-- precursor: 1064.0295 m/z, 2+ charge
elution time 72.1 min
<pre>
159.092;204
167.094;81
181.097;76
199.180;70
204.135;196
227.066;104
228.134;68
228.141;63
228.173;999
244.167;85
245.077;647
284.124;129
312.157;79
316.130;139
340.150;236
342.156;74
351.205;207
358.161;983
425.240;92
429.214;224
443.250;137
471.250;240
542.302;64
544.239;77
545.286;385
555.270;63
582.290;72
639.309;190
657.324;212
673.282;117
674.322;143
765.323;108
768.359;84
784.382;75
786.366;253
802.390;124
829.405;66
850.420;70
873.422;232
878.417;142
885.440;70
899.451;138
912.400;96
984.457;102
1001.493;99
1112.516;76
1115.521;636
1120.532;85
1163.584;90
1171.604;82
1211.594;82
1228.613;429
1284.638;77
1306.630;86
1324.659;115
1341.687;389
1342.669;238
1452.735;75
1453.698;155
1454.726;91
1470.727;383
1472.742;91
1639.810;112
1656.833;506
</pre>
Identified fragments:
Imm-W	159.092
y2	204.135
b2-H2O	227.066
int LN	228.134
b2	245.077
int WE	316.130
b3-H2O	340.150
int H[+57.0215]F	342.156
y3	351.205
b3	358.161
int IWE	429.214
a4	443.250
b4	471.250
int LIWE	542.302
y4	545.286
b5-H2O	639.309
b5	657.324
y5	674.322
b6-H2O	768.359
y6-H2O	784.382
b6	786.366
y6	802.390
y7	873.422
y14²⁺	885.440
b7	899.451
y8-NH3	984.457
y8	1001.493
y9	1115.521
y10-NH3	1211.594
y10	1228.613
y11-NH3	1324.659
y11	1341.687
y12-H2O	1452.735
y12-NH3	1453.698
y12	1470.727
y13-NH3	1639.810
y13	1656.833
Sequence: EDLIWELLNQAQEH[+57.0215]FGK - 0.75
Observed mass: 2126.044 Da

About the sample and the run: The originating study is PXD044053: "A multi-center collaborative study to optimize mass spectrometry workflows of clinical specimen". The material is from Homo sapiens. Digest: trypsin. Fragmentation was carried out by HCD.